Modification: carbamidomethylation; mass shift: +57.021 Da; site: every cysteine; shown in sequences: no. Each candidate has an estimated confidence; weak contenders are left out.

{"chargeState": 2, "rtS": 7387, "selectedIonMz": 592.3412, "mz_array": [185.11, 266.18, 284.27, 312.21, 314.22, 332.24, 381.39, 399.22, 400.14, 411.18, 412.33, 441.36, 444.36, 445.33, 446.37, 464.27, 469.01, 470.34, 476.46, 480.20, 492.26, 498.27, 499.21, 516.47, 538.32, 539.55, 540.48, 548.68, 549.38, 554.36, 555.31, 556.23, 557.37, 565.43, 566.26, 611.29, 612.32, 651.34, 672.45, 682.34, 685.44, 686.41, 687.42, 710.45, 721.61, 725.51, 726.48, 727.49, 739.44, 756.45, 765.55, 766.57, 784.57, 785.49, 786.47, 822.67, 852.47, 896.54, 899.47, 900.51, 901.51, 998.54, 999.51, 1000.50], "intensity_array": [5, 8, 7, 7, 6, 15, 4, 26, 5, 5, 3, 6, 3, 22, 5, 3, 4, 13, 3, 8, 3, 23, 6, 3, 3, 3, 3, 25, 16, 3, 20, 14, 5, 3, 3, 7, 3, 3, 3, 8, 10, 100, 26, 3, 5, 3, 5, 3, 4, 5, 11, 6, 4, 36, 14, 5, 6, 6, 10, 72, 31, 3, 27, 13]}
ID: SPVDVLQIFR[Label:13C(6)15N(4)] 99%
Modified residues: a heavy SILAC label on R10; Precursor error: +3.6 ppm; Matched intensity: 69%; Backbone bonds with an ion: 7 of 9; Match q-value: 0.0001; Species: Homo sapiens
Peak assignments:
686.41,y5
900.51,y7
785.49,y6
901.51,y7 M+1
999.51,b9 or y8
687.42,y5 M+1
399.22,b4
548.68,y9^2
498.27,b5
445.33,y3
555.31,y4-H2O
332.24,y2
786.47,y6 M+1
480.20,b5-H2O
266.18,b3-H2O
284.27,b3
611.29,b6
852.47,b8
314.22,y2-H2O
499.21,b5 M+1
400.14,b4 M+1
446.37,y3 M+1
739.44,b7
612.32,b6 M+1

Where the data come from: The sample originates from Homo sapiens. Sample details: strain: RPE-1; material: cell lysate; extract: GFP nanotrap immunoprecipitation; silac channels: GFP (light), GFP-SNX3 (medium), GFP-SNX12 (heavy). Enzyme: trypsin. The spectra come from LTQ Orbitrap Velos, and fragmentation was by CID. Low-resolution MS/MS; allow 0.5 m/z on fragment masses.